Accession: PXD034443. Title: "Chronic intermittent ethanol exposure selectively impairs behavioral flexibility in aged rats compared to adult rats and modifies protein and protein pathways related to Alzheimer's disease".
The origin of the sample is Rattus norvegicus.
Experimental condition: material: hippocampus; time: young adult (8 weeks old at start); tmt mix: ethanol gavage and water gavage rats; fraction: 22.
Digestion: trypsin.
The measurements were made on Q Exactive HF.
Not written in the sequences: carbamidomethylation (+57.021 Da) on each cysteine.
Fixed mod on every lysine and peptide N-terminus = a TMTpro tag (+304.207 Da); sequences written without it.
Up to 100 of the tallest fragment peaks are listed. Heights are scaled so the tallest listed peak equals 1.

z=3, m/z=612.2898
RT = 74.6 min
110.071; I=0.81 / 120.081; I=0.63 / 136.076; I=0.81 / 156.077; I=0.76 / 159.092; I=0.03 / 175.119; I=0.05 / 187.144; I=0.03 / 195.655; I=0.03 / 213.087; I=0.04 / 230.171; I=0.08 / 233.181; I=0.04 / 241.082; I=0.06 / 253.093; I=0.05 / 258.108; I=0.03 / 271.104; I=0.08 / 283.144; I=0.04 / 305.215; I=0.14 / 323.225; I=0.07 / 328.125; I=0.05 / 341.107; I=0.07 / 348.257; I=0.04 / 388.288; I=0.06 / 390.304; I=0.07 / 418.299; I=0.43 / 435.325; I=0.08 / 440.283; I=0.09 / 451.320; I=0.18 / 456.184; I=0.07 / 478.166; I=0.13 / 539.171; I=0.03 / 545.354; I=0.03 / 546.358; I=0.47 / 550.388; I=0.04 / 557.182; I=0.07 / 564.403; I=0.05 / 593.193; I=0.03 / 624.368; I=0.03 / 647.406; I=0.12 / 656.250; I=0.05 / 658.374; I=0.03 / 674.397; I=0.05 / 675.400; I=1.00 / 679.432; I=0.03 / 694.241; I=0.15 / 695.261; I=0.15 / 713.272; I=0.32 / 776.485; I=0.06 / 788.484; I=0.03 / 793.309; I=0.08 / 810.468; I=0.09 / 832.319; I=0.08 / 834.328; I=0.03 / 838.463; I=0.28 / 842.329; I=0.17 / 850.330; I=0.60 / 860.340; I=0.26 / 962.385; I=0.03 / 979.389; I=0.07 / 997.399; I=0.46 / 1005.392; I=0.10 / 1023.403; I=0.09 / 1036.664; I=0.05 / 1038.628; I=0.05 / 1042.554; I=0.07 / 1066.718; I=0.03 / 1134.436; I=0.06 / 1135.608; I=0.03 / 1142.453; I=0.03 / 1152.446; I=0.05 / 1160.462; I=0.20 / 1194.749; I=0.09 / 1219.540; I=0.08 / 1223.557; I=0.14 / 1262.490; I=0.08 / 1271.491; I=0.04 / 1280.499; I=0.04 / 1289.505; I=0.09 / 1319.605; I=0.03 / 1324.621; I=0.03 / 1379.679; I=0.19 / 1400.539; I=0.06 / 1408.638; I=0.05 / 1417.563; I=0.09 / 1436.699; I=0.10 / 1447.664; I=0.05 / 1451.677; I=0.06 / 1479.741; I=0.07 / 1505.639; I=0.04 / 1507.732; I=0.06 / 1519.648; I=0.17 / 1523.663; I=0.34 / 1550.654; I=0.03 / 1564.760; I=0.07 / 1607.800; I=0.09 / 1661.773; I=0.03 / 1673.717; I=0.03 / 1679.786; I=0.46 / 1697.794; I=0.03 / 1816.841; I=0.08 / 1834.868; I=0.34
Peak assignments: y1 at 156.077; y2 at 271.104; y3 at 328.125; y5 at 456.184; y6 at 593.193; y7 at 694.241; y8 at 793.309; y9 at 850.330; y10 at 997.399; y11 at 1160.462; y12 at 1289.505; y13 at 1417.563; b1 at 418.299; b2 at 546.358; b3 at 675.400; b4 at 838.463; b6 at 1042.554; b9 at 1379.679; b10 at 1436.699; b11 at 1507.732; b12 at 1564.760; b13 at 1679.786; y2-H2O at 253.093; y9-H2O at 832.319; y10-H2O at 979.389; y11-H2O at 1142.453; y12-H2O at 1271.491; y13-NH3 at 1400.539; b3-NH3 at 658.374; b13-H2O at 1661.773; a1 at 390.304; a3 at 647.406; a4 at 810.468; a11 at 1479.741; int(QE) at 258.108; immonium H at 110.071; immonium F at 120.081; immonium Y at 136.076; cleaved tag at 305.215
First choice: LQEYFGVTDGAGDH and a sodium ion in place of a proton (+21.982 Da), position not fixed by the fragments (highly likely)
Species: Rattus norvegicus